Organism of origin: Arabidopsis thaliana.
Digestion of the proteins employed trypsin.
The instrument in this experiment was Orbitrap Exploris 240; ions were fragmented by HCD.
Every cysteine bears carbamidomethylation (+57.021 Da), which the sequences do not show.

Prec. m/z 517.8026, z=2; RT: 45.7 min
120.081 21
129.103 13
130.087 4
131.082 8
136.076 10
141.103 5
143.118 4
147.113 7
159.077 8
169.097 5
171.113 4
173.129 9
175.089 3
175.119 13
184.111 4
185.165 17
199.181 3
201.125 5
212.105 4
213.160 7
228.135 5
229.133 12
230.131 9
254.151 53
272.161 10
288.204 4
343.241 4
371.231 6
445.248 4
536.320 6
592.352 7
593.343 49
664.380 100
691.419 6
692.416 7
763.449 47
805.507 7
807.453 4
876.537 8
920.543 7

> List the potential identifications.
- ASLVAGFTIR, 99%

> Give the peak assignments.
y1 175.119, y2 288.204, y4 536.320, y5 593.343, y6 664.380, y7 763.449, y8 876.537, b2 159.077, b3 272.161, b4 371.231, b3-H2O 254.151, a2 131.082, int. VA-CO 143.118, int. VA 171.113, int. SL-CO 173.129, int. LV-CO 185.165, int. SL 201.125, int. LV 213.160, int. VAG 228.135, imm. F 120.081

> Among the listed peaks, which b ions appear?
b2, b3 and b4.

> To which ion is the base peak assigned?
m/z 664.380 is assigned as y6, that is, the last 6 residues (AGFTIR), charge 1+.

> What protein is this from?
ATP synthase subunit delta, chloroplastic (ATPD, Q9SSS9), residues 192 to 201.